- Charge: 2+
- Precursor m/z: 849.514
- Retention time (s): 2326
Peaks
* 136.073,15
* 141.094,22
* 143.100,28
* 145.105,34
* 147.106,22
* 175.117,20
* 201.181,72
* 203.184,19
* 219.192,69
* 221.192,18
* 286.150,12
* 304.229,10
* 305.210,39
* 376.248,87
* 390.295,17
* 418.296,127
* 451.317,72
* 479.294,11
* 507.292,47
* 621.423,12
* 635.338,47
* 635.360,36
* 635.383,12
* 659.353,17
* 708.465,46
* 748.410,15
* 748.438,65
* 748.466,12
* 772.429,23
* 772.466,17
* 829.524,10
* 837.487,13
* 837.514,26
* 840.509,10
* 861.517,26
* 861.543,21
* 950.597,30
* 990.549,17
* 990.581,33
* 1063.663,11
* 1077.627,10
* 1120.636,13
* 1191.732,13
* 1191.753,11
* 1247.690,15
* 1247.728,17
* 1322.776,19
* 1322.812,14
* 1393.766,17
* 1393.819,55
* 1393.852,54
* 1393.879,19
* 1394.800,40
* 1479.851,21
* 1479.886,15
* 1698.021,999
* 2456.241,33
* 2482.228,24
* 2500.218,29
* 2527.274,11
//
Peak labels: 451.317 y1 | 621.423 y3 | 708.465 y4 | 837.487 y5 | 950.597 y6 | 1063.663 y7 | 1191.732 y8 | 1322.776 y9 | 376.248 b1 | 507.292 b2 | 635.338 b3 | 748.438 b4 | 861.517 b5 | 990.549 b6 | 1247.690 b9 | 479.294 a2 | 840.509 precursor-H2O(2+) | 305.210 cleaved tag
Putative IDs:
1) (+304.21)-AMQLLESGLK(+304.21) (prob. 0.99)
Chemical formula: C61[13C]14H132N18[15N]2O21S
Calculated monoisotopic mass: 1697.0007 Da
Matched intensity: 22%
Bond coverage: 8 of 9
Neutral mass: 1697.013 Da
Stretches of unproven order: G8-L9

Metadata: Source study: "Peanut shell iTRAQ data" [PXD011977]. Sample origin: Arachis hypogaea. Experimental condition: run type: fraction series; material: shell; extract: high-pH reversed-phase peptide fraction; itraq channels: mixed treatment conditions. The sample was digested using trypsin. The instrument in this experiment was TripleTOF 5600.